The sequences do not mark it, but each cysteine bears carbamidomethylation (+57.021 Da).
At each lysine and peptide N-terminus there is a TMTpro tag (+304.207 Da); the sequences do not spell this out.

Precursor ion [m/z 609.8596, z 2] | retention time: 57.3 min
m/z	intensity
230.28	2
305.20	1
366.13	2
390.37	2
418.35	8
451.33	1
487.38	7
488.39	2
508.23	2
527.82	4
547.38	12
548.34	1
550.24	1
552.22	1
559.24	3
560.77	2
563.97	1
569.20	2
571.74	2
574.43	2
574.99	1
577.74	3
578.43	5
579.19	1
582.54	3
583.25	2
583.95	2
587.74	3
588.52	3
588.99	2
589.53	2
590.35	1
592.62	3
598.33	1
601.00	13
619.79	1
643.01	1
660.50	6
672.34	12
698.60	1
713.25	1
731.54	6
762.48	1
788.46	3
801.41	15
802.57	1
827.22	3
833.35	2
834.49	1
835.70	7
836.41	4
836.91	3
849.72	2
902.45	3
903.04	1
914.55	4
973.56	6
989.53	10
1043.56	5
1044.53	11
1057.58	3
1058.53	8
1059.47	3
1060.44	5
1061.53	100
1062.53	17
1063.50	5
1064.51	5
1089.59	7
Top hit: LELAGNAAR
How sure: near certain, 99%
Other candidates: -
Formula: C46[13C]7H92N14[15N]2O16; Precursor error: -0.5 ppm; Bond coverage: 8 of 8; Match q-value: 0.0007; Termini: one end was not made by the enzyme
Fragment annotation: 559.24 [y(6)]; 672.34 [y(7)]; 801.41 [y(8)]; 418.35 [b(1)]; 547.38 [b(2)]; 660.50 [b(3)]; 731.54 [b(4)]; 788.46 [b(5)]; 902.45 [b(6)]; 973.56 [b(7)]; 1044.53 [b(8)]; 390.37 [a(1)]; 601.00 [precursor-H2O++]; 548.34 [b(2) 13C]; 802.57 [y(8) 13C]

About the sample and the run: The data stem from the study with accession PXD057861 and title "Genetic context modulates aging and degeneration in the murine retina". Sample species: Mus musculus. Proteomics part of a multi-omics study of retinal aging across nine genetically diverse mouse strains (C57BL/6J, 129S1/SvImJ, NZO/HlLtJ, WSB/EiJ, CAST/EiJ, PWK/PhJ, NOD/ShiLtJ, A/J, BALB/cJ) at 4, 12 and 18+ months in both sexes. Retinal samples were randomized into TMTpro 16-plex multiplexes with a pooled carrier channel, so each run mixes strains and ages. Recorded for this sample: material: retina; mixed conditions: nine mouse strains at 4, 12 and 18 months, both sexes, plus pooled carrier channel. Digest: trypsin. Peptides were fragmented with CID and the spectra were recorded on Orbitrap Eclipse. Fragment m/z values are accurate only to about 0.5.